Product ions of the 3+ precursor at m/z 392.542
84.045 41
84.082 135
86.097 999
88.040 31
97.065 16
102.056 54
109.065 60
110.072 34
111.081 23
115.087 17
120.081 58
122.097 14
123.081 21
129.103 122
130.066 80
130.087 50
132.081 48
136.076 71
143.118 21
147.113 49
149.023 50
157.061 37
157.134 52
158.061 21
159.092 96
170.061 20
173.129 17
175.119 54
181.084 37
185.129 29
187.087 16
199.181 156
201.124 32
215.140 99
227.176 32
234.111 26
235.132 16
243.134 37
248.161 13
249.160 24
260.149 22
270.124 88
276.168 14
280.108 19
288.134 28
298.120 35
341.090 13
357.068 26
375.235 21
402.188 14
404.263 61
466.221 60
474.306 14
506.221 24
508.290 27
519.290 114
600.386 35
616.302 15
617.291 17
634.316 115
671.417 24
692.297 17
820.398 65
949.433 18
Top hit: LLEWDDRTK (0.99)
Chemical formula: C52H82N14O17
Calculated mass: 1174.5982 Da
Explained intensity: 65%
Bonds covered: 7 of 8
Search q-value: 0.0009
Protein's organism: Nitrospira moscoviensis
Ion assignments: 84.045 imm. E-H2O, 84.082 imm. K-NH3, 86.097 imm. L/I, 88.040 imm. D, 102.056 imm. E, 129.103 y1-H2O, 130.087 y1-NH3, 147.113 y1, 159.092 imm. W, 199.181 a2, 215.140 int LE-CO, 227.176 b2, 243.134 int LE, 248.161 y2, 260.149 y4++, 402.188 y6-NH3++, 404.263 y3, 466.221 y7-H2O++, 519.290 y4, 616.302 y5-H2O, 617.291 y5-NH3, 634.316 y5, 820.398 y6, 949.433 y7

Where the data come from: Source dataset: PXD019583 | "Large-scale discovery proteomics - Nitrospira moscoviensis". Organism of origin: Nitrospira moscoviensis. Conditions of this sample: strain: M-1; genome: NZ_CP011801.1; material: cells; medium: NOB mineral salts medium with nitrite; setting: membrane bioreactor, steady state; extract: membrane protein fraction (DDM solubilised). Digestion protease: trypsin. Acquisition was done on Q Exactive.